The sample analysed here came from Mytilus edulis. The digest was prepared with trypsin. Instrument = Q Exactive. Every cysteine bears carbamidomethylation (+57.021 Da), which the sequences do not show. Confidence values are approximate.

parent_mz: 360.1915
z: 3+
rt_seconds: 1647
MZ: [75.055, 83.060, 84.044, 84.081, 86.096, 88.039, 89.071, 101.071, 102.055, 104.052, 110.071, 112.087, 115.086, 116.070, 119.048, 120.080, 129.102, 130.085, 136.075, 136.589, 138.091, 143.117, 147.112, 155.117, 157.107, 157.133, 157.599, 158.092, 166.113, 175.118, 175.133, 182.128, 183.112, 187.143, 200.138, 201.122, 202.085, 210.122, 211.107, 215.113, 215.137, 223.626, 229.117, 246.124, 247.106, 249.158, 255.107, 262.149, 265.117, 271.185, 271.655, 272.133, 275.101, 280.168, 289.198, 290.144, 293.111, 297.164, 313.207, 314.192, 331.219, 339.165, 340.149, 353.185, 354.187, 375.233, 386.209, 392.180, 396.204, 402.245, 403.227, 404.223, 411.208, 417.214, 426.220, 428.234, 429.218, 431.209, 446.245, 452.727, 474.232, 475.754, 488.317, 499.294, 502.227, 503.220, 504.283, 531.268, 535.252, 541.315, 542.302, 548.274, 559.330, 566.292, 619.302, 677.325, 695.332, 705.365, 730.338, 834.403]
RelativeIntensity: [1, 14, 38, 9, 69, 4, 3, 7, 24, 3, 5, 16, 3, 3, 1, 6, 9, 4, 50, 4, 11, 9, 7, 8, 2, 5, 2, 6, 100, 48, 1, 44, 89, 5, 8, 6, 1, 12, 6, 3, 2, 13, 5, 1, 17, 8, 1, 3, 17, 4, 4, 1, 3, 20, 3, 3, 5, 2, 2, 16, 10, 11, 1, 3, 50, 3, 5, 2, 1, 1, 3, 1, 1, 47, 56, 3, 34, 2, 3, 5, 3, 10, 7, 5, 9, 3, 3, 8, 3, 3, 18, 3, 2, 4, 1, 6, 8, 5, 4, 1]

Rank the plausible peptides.
QVEYIDRR - firm, 99%

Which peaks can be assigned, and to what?
84.044 imm E-H2O; 86.096 imm L/I; 88.039 imm D; 101.071 a1; 102.055 imm E; 112.087 imm R-NH3; 136.075 imm Y; 157.107 y1-H2O; 157.599 y2-NH3++; 158.092 y1-NH3; 166.113 y2++; 175.118 y1; 200.138 a2; 201.122 internal VE-CO; 210.122 b2-H2O; 211.107 b2-NH3; 215.113 y3-NH3++; 223.626 y3++; 229.117 internal VE; 265.117 internal EY-CO; 271.655 y4-NH3++; 272.133 internal DR; 275.101 internal EY-H2O; 280.168 y4++; 293.111 internal EY; 313.207 y2-H2O; 314.192 y2-NH3; 331.219 y2; 339.165 b3-H2O; 340.149 b3-NH3; 353.185 y5-NH3++; 354.187 parent-H2O+++; 392.180 internal VEY; 417.214 y6-H2O++; 426.220 y6++; 428.234 y3-H2O; 429.218 y3-NH3; 446.245 y3; 452.727 b7++; 475.754 y7++; 502.227 b4-H2O; 541.315 y4-H2O; 542.302 y4-NH3; 559.330 y4; 705.365 y5-NH3; 730.338 b6-H2O; 834.403 y6-NH3